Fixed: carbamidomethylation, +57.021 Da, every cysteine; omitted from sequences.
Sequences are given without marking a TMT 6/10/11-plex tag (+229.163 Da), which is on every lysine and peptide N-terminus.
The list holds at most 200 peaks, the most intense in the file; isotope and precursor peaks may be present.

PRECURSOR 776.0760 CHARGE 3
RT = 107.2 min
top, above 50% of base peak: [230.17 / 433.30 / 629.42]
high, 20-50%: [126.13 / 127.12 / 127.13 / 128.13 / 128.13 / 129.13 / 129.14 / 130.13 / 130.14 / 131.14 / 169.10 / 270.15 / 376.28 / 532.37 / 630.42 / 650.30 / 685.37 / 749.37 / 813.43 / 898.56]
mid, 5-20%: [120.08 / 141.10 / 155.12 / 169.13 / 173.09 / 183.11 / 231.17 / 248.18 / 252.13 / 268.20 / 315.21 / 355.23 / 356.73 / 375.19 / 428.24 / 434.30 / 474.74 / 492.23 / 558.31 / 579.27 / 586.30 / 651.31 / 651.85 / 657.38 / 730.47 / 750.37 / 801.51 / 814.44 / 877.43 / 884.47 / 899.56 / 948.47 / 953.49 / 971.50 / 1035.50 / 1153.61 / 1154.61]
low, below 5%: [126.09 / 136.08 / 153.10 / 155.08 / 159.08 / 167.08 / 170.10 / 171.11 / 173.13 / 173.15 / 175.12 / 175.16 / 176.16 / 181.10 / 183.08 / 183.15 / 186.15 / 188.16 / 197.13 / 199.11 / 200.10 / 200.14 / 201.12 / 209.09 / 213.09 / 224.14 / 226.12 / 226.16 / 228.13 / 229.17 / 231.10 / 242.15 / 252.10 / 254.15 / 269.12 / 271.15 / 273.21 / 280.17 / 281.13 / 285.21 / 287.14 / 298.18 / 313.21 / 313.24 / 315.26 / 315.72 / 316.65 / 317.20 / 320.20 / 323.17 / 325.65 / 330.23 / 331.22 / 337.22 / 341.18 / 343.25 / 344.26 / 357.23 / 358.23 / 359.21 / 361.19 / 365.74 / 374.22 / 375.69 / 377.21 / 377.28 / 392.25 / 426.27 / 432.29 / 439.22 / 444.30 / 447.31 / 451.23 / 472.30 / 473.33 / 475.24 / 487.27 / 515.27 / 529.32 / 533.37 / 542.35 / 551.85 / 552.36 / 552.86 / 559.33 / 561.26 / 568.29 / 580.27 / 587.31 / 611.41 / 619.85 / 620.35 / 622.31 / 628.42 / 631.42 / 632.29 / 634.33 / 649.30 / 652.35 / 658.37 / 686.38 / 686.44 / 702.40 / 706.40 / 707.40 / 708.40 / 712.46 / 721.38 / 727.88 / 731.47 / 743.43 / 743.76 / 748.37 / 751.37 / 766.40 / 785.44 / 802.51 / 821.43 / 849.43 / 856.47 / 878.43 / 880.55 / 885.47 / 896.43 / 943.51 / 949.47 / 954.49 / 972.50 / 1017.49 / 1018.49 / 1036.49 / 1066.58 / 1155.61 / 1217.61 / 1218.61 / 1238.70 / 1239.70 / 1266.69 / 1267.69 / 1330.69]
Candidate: M[Oxidation]DSAVQASLS[Phospho]LPATPVGK
Confidence in the match: fairly high
Alternatives: M[Oxidation]DSAVQAS[Phospho]LSLPATPVGK, very low
Mods: oxidation on M1 and phosphorylation on S10; Monoisotopic mass: 2325.2057 Da; Cleavages seen: 15 of 17; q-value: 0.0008; Organism: Mus musculus; Stretches of unproven order: L9-L11
Ions assigned, taking the likeliest candidate:
629.42,y(4)
433.30,y(2)
230.17,cleaved tag
650.30,b(4)
129.14,tag reporter
128.13,tag reporter
130.13,tag reporter
127.13,tag reporter
131.14,tag reporter
129.13,tag reporter
128.13,tag reporter
749.37,b(5)
127.12,tag reporter
130.14,tag reporter
126.13,tag reporter
169.10,internal PA
270.15,internal PAT
376.28,y(1)
898.56,y(7)
532.37,y(3)
630.42,y(4)+i
685.37,b(5)-CH4SO
813.43,b(6)-CH4SO
586.30,b(4)-CH4SO
877.43,b(6)
141.10,internal PA-CO
169.13,internal PV-CO
884.47,b(7)-CH4SO
730.47,y(5)
315.21,y(4)(2+)
651.31,b(4)+i
948.47,b(7)
899.56,y(7)+i
428.24,b(2)-CH4SO
750.37,b(5)+i
434.30,y(2)+i
971.50,b(8)-CH4SO
814.44,b(6)-CH4SO+i
579.27,b(3)
231.17,cleaved tag+i
252.13,internal PAT-H2O
183.11,internal SL-H2O
801.51,y(6)
492.23,b(2)
1035.50,b(8)
173.09,internal AT
356.73,y(5)-H2O(2+)
515.27,b(3)-CH4SO
228.13,internal VQ
878.43,b(6)+i
1217.61,b(10)-H3PO4
721.38,a(5)
686.38,b(5)-CH4SO+i
269.12,internal QAS-H2O
885.47,b(7)-CH4SO+i
197.13,internal PV
280.17,internal TPV-H2O
377.28,y(1)+i
1017.49,b(8)-H2O
173.13,internal SL-CO
731.47,y(5)+i
880.55,y(7)-H2O
533.37,y(3)+i
587.31,b(4)-CH4SO+i
949.47,b(7)+i
171.11,internal AV
181.10,internal TP-H2O
622.31,a(4)
200.10,internal QA
199.11,internal TP
972.50,b(8)-CH4SO+i
159.08,internal SA
377.21,b(1)
1218.61,b(10)-H3PO4+i
632.29,b(4)-H2O
712.46,y(5)-H2O
365.74,y(5)(2+)
631.42,y(4)+2i
271.15,internal PAT+i
1018.49,b(8)-H2O+i
155.08,internal AT-H2O
201.12,internal SL
315.72,y(4)(2+)+i
287.14,internal QAS
1036.49,b(8)+i
561.26,b(3)-H2O
1330.69,b(11)-H3PO4
611.41,y(4)-H2O
802.51,y(6)+i
200.14,internal VQ-CO
357.23,y(5)-H2O(2+)+i
170.10,internal PA+i
751.37,b(5)+2i
392.25,y(6)-H2O(2+)
849.43,a(6)
254.15,internal PVG
580.27,b(3)+i
298.18,internal TPV

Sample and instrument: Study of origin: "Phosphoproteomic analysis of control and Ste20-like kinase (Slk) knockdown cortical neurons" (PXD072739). The sample analysed here came from Mus musculus. The enzyme used for digestion was trypsin. The peptide ions were fragmented by HCD; the mass spectrometer was Q Exactive.